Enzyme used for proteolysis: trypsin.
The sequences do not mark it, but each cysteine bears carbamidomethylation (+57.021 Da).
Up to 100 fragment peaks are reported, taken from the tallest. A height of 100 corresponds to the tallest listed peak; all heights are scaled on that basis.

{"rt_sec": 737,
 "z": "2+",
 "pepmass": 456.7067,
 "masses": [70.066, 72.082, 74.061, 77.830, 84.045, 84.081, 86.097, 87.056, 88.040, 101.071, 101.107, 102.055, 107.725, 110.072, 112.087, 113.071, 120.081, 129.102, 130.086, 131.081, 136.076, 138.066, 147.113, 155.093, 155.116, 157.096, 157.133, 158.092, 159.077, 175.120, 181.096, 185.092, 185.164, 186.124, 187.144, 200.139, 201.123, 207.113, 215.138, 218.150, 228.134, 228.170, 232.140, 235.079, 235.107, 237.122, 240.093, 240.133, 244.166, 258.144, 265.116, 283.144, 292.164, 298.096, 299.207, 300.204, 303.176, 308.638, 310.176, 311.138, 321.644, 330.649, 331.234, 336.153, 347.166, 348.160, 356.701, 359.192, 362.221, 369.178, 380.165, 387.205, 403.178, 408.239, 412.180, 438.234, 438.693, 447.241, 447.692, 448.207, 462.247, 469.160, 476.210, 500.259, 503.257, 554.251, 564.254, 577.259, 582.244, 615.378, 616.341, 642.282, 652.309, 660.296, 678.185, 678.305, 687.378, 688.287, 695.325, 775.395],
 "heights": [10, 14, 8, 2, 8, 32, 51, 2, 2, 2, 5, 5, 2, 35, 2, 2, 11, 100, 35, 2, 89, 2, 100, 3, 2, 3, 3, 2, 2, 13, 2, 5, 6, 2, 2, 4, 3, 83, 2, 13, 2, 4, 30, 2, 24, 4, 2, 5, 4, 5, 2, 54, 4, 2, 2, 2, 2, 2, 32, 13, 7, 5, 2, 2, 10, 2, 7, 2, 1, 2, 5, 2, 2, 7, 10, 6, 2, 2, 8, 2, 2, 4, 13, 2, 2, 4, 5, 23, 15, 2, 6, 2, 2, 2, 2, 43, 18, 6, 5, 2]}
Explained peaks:
- Y immonium, 136.076
- a2, 207.113
- y6, 678.305
- y2, 232.140
- b2, 235.107
- y5, 577.259
- y4, 476.210
- y1, 175.120
- y7-H2O++, 412.180
- y3, 347.166
- E-H2O immonium, 84.045
- T immonium, 74.061
- E immonium, 102.055
- y6-H2O++, 330.649
- y1-NH3, 158.092
- y6-H2O, 660.296
- D immonium, 88.040
- R-NH3 immonium, 112.087
- b3, 336.153
Interpretation: AYTTEDGR (confidence 99%)
Modifications: none | Theoretical neutral mass: 911.3985 Da | Mass error: +0.4 ppm | Explained intensity: 34% | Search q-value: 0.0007